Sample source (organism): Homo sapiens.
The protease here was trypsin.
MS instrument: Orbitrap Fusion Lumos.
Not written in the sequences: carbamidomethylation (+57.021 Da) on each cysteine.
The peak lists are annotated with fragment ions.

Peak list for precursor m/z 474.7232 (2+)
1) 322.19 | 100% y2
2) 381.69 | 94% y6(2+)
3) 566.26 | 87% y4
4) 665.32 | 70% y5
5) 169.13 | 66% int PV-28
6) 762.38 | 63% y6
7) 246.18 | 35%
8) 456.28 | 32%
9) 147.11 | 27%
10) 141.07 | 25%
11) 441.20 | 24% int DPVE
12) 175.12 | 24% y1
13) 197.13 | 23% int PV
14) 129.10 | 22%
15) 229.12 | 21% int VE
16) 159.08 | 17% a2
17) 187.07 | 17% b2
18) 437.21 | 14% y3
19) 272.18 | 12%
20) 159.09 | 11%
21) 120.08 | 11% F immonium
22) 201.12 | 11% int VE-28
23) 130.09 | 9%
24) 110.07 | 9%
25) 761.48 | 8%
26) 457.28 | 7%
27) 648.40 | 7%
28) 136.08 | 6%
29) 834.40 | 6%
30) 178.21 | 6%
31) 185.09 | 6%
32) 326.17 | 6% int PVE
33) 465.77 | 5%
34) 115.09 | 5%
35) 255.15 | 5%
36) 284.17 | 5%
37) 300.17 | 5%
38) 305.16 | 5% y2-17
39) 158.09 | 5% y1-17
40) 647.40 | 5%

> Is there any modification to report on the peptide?
No, none.

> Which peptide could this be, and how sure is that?
ADPVEDFR
Confidence: 0.99

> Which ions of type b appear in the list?
b2.